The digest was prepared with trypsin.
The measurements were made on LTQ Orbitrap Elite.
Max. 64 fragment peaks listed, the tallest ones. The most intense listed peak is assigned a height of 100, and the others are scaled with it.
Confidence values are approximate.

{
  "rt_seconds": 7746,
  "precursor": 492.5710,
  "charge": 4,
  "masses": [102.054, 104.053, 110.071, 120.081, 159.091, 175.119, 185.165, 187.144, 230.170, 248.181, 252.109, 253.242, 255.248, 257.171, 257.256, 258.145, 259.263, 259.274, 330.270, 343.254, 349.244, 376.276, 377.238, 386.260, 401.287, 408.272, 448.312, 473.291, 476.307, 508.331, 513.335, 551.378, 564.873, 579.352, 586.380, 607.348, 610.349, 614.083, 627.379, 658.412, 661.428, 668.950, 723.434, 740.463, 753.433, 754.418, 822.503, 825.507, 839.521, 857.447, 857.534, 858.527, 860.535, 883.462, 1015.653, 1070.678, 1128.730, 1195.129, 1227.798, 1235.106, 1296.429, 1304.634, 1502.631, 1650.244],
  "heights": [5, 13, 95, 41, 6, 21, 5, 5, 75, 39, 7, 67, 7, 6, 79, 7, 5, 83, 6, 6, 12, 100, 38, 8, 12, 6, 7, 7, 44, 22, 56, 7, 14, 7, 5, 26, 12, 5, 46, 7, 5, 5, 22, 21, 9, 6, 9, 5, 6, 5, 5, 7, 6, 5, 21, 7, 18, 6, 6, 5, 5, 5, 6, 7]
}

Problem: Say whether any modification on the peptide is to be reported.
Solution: Yes, namely a TMT 6/10/11-plex tag on the N-terminus, a TMT 6/10/11-plex tag on K2 and a TMT 6/10/11-plex tag on K11.

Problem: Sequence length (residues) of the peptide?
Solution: The peptide is 11 residues long.

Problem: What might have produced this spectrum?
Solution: [TMT6plex]-LK[TMT6plex]DLSIVLNHK[TMT6plex] (0.99)

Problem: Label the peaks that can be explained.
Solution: y1 = 376.28, immonium H = 110.07, whole tag = 230.17, y2 = 513.34, y3 = 627.38, y4-NH3 = 723.43, b5^2 = 508.33, y4 = 740.46, b5 = 1015.65, b6 = 1128.73, b6^2 = 564.87, y3-NH3 = 610.35, y5-NH3 = 822.50, b3^2 = 408.27, b1 = 343.25, b7 = 1227.80, y2^2 = 257.17, K[TMT6plex]DL internal = 586.38

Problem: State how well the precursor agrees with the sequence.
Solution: The computed m/z is 492.5710; the error is therefore +0.1 ppm.

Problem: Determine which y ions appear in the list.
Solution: y1, y2, y3 and y4.